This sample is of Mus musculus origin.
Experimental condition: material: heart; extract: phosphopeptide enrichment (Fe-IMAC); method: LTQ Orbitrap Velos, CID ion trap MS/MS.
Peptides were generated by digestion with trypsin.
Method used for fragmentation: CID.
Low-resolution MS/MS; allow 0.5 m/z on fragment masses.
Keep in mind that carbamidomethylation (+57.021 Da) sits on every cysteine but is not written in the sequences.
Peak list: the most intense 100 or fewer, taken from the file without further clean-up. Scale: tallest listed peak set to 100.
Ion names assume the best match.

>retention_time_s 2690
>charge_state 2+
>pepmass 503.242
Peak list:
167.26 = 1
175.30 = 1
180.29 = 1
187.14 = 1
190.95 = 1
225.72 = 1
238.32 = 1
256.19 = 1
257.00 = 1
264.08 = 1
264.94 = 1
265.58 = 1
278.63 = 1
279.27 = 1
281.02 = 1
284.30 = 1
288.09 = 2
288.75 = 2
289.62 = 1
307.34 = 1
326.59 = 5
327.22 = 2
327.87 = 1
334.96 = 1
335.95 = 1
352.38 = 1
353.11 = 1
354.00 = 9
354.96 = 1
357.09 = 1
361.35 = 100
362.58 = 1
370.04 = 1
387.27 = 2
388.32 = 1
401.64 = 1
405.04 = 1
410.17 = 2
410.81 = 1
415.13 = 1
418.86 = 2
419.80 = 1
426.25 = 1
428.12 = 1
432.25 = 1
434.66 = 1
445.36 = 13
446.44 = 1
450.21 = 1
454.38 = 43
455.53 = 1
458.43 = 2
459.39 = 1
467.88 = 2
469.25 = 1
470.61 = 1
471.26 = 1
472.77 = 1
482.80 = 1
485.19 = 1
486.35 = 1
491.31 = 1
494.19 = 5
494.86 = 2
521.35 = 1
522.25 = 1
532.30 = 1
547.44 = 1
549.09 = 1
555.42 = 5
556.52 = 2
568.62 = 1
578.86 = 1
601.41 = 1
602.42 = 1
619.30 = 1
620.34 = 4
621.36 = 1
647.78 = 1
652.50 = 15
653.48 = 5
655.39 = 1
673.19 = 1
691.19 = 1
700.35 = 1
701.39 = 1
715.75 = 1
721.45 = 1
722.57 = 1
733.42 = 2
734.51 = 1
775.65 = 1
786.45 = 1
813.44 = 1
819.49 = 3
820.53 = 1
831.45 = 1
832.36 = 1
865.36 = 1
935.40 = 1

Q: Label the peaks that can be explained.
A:
| m/z | ion |
|---|---|
| 288.09 | y2 +IR |
| 387.27 | y3 +V |
| 555.42 | y5 +PA |
| 652.50 | y6 +P |
| 819.49 | y7 +S[+79.9663] |
| 354.00 | b3 +ADS[+79.9663] |
| 361.35 | y7-H3PO4++ |
| 418.86 | y8-H3PO4++ |
| 620.34 | b7-H3PO4 |
| 454.38 | precursor-H3PO4++ |
| 494.19 | precursor-H2O++ |
| 354.96 | b3 13C |
| 388.32 | y3 13C |
| 556.52 | y5 13C |
| 621.36 | b7-H3PO4 13C |
| 653.48 | y6 13C |
| 820.53 | y7 13C |

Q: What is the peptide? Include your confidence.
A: ADS[+79.9663]PPAVIR [confident]

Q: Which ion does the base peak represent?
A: m/z 361.35 = y7-H3PO4++; the last 7 residues (SPPAVIR), charge 2+ after loss of phosphoric acid.